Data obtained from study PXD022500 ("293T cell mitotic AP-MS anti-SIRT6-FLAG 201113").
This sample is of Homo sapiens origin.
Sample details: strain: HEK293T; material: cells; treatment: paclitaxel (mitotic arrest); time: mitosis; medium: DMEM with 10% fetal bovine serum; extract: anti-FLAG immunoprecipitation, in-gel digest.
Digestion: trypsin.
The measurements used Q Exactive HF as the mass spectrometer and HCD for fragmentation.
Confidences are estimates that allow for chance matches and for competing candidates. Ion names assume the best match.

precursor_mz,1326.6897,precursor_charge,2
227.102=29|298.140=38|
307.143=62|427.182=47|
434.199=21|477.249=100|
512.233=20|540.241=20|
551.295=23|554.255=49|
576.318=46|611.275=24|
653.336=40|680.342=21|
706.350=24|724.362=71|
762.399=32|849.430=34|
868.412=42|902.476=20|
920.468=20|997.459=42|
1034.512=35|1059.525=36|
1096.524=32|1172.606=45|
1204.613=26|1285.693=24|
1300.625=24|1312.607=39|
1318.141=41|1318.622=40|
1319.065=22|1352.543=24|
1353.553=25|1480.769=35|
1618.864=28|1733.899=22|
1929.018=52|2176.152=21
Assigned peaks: 307.14 y2 | 477.25 y4 | 554.26 b5 | 576.32 y5 | 706.35 b7-H2O | 724.36 b7 | 762.40 y6 | 849.43 y7 | 902.48 b17++ | 920.47 y8 | 1034.51 y9 | 1059.53 b10 | 1172.61 b11 | 1204.61 y11 | 1285.69 b12 | 1480.77 y13 | 1618.86 b15 | 1929.02 y17
Best candidate: ITHSDVAPTHILYAVNASWVGLC[+57.0215]K
Match confidence: high
Theoretical neutral mass: 2651.3530 Da | Precursor mass error: +4.5 ppm | Protein: Polynucleotide 5'-hydroxyl-kinase NOL9 (NOL9, Q5SY16) | Location: 559-582 | Species: Homo sapiens | Measured neutral mass: 2651.365 Da